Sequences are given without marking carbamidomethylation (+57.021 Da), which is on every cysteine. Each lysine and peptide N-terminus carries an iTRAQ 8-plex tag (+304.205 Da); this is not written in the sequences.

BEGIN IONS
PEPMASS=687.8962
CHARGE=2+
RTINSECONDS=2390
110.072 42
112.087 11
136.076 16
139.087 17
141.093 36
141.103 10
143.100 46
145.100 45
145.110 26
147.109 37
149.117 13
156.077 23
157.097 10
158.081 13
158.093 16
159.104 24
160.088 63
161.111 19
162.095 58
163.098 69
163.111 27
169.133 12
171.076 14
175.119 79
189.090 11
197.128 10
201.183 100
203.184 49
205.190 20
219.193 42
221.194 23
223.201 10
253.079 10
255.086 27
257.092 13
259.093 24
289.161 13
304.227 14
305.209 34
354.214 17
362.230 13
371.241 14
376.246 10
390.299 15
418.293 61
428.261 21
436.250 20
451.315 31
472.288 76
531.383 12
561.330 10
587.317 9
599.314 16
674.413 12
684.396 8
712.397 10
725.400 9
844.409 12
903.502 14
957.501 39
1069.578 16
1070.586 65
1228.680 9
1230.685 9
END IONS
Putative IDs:
1) LLQEDTPVR | almost certain, 99%
Modified residues: only the fixed ones
Elemental formula: C53[13C]7H103N16[15N]O19
Monoisotopic mass: 1373.7821 Da
Mass error: -3.1 ppm
Share of listed intensity explained: 23%
Bond coverage: 6 of 8
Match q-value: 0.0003
Protein match: Isoform 3 of Periostin (POSTN, Q15063-3)
Position in protein: 752-760
Measured neutral mass: 1373.778 Da
Ion assignments:
  175.12 y_1+
  371.24 y_3+
  472.29 y_4+
  587.32 y_5+
  844.41 y_7+
  957.50 y_8+
  418.29 b_1+
  531.38 b_2+
  903.50 b_5+
  158.09 y_1-NH3+
  354.21 y_3-NH3+
  390.30 a_1+
  112.09 Imm-R-NH3

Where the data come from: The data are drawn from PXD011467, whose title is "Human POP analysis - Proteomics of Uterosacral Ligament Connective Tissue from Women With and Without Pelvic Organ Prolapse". The biological source of the sample is Homo sapiens. Recorded for this sample: material: uterosacral ligament connective tissue. The digesting enzyme was trypsin. The instrument used was Q Exactive.